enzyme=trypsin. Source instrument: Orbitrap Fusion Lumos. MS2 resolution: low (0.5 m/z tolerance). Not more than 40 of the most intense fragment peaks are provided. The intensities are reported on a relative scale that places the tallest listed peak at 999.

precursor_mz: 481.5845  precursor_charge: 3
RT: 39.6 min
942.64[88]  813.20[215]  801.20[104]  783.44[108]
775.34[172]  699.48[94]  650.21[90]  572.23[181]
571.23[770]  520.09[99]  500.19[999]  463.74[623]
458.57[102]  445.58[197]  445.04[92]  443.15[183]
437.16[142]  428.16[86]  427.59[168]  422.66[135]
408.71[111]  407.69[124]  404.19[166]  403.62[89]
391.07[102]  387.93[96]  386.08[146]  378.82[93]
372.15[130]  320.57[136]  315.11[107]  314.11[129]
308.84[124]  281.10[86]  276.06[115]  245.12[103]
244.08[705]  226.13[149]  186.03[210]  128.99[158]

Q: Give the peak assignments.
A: [(244.08, "y2"), (315.11, "y3"), (386.08, "y4"), (443.15, "y5"), (500.19, "y6"), (571.23, "y7"), (378.82, "y10^2"), (813.20, "y11"), (407.69, "y11^2"), (404.19, "b4"), (801.20, "b9"), (437.16, "b10^2"), (226.13, "y2-H2O"), (427.59, "b10-H2O^2"), (520.09, "y13^2 or b13-H2O^2"), (572.23, "y7 iso1")]

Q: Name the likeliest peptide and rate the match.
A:
1. AGKFPEGGGAAGGAAPK | 99%

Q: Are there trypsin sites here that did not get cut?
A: The enzyme failed to cut after K3, giving a count of 1.

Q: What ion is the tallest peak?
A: For m/z 500.19, the assignment is y6: the last 6 residues (GGAAPK), charge 1+.

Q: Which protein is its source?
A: Cytochrome c oxidase subunit 2 (ctaC, Q0KES8), residues 382 to 398.

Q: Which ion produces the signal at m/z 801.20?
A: Ion b9 is the peak at m/z 801.20: the first 9 residues (AGKFPEGGG), charge 1+.